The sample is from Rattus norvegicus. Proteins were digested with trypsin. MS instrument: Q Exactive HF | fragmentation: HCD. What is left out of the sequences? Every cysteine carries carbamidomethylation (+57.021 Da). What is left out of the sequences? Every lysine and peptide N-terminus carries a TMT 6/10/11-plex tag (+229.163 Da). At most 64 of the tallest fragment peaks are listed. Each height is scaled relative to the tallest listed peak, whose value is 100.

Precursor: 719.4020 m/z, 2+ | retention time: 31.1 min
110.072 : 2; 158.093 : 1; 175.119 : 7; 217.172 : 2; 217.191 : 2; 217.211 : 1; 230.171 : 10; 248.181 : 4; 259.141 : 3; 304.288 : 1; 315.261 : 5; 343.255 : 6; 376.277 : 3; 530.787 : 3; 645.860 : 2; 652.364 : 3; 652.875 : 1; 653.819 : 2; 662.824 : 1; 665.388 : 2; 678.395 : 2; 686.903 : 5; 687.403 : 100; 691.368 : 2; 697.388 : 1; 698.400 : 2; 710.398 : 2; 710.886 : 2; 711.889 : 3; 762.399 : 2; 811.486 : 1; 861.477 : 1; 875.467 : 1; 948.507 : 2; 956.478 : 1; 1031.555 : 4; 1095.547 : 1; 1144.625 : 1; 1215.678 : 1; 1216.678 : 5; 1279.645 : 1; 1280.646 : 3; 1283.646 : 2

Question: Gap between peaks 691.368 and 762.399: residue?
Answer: Measured gap 71.031 versus residue mass 71.037: a match to alanine (A).

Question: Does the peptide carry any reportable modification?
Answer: Yes, the peptide is modified: oxidation on M2.

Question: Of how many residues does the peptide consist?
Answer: Peptide length = 11 residues.

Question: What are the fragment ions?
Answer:
| m/z | ion |
|---|---|
| 175.119 | y1 +R |
| 861.477 | y8 |
| 948.507 | y9 +S |
| 1095.547 | y10 +M(+15.99) |
| 343.255 | b1 +L |
| 691.368 | b4 +M(+15.99)SN |
| 762.399 | b5 +A |
| 158.093 | y1-NH3 |
| 259.141 | y2-NH3 |
| 1031.555 | y10-CH4SO |
| 698.400 | b5-CH4SO |
| 811.486 | b6-CH4SO |
| 1144.625 | b9-H2O |
| 315.261 | a1 |
| 687.403 | parent-CH4SO++ |
| 710.398 | parent-H2O++ |
| 710.886 | parent-NH3++ |
| 230.171 | whole tag |

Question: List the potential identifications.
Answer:
  LM(+15.99)SNALSTVTR, probability 99%